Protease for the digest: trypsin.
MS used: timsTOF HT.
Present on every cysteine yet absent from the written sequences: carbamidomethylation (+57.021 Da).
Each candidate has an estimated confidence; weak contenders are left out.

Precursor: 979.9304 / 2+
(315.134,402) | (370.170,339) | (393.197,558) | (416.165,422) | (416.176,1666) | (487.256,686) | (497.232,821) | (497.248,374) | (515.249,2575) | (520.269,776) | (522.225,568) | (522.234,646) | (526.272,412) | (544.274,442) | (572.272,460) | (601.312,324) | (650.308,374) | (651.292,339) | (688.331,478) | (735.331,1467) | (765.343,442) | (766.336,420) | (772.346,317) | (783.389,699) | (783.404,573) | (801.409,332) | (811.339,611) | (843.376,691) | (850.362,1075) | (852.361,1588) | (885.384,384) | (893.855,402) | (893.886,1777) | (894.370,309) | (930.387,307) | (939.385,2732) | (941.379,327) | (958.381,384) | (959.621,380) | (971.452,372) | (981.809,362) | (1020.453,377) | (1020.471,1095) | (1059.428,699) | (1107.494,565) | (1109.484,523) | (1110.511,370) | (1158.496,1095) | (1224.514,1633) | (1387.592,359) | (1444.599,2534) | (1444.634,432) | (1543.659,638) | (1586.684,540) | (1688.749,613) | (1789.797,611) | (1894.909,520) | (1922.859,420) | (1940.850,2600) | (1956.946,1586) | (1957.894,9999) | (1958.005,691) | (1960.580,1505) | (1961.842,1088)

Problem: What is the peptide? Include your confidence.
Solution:
1) TAQDVGYDGLSSDQESMR, 0.99

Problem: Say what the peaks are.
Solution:
mz,ion
393.20,y3
416.18,b4
497.23,b5-18
515.25,b5
522.23,y4
572.27,b6
735.33,b7
772.35,y14(2+)
850.36,b8
852.36,y7
885.38,y16-17(2+)
893.89,y16(2+)
939.39,y8
1020.47,b10
1107.49,b11
1109.48,y10
1224.51,y11
1387.59,y12
1444.60,y13
1543.66,y14
Likely interfering peptide: AVTTGGGGSIVTMCM[Oxidation]GSGATK [z=2] - b6 487.26, b7 544.27, b9 688.33, b10 801.41, y9 958.38, y10 1059.43, y11 1158.50